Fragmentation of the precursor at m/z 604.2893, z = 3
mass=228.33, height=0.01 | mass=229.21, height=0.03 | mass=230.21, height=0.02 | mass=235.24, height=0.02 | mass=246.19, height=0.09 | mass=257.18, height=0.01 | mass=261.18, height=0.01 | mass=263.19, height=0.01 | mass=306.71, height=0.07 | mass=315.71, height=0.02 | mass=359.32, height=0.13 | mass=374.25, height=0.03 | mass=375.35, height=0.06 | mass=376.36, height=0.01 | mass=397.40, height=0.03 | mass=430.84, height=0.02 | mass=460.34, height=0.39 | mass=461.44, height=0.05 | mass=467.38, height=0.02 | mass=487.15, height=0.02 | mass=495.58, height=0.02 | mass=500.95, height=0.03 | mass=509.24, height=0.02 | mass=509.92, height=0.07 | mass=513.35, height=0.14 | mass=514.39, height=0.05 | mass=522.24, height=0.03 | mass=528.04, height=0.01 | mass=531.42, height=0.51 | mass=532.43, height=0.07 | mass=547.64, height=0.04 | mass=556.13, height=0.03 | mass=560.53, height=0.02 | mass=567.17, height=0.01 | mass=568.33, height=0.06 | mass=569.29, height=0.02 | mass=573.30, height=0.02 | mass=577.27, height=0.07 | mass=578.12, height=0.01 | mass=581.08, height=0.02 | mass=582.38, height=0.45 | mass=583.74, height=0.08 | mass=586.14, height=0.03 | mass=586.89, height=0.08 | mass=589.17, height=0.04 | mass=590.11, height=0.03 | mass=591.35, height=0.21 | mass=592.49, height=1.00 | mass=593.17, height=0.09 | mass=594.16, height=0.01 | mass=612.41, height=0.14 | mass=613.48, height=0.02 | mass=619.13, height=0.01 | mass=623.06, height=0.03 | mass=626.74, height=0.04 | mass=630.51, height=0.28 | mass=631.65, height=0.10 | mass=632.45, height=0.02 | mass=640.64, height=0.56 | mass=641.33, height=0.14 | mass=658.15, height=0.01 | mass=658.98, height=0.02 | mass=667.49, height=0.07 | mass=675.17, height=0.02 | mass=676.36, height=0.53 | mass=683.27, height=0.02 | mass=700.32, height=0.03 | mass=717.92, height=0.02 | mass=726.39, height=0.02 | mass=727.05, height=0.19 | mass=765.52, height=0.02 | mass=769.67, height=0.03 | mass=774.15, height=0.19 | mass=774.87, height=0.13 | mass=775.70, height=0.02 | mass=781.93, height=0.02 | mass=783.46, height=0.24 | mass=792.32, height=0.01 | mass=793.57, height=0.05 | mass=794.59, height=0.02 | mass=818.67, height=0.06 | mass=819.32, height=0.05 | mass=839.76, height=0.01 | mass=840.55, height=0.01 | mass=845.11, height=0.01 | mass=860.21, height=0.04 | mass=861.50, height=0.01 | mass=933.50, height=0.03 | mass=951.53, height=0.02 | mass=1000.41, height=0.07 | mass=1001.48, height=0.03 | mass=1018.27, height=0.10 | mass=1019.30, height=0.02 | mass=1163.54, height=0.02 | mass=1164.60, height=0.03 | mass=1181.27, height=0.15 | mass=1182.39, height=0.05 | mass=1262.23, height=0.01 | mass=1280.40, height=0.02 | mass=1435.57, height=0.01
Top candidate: LNGNDWC[+57.0215]GTYVATIAR
Assignment confidence: high
Calculated monoisotopic mass: 1809.8468 Da
Matched intensity: 56%
Cleavages seen: 8 of 15
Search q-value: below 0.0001
Precursor neutral mass: 1809.846 Da
Interpreted peaks:
| m/z | ion |
|---|---|
| 229.21 | y2-NH3 |
| 246.19 | y2 |
| 315.71 | y6++ |
| 359.32 | y3 |
| 397.40 | y7++ |
| 460.34 | y4 |
| 461.44 | y4 M+1 |
| 509.92 | b9++ |
| 513.35 | y5-H2O |
| 531.42 | y5 |
| 532.43 | y5 M+1 |
| 582.38 | b10-H2O++ |
| 591.35 | b10++ |
| 612.41 | y6-H2O |
| 630.51 | y6 |
| 631.65 | y6 M+1 |
| 640.64 | b11++ or y11-H2O++ |
| 667.49 | b12-H2O++ |
| 676.36 | b12++ |
| 700.32 | b6 |
| 717.92 | b13-H2O++ |
| 727.05 | b13++ |
| 783.46 | b14++ or y14-H2O++ |
| 793.57 | y7 |
| 794.59 | y7 M+1 |
| 951.53 | y9 |
| 1000.41 | b9-H2O |
| 1001.48 | b9-H2O M+1 |
| 1163.54 | b10-H2O |

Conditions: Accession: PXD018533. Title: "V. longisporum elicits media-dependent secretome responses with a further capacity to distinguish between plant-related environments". Sample source (organism): Verticillium longisporum. Conditions of this sample: strain: Vl43; material: culture supernatant (exoproteome); medium: simulated xylem medium; time: 4 days in test medium after 4 days pre-culture. Proteolysis: trypsin. Run on LTQ Orbitrap Velos, fragmented with CID. Fragment m/z values are accurate only to about 0.5.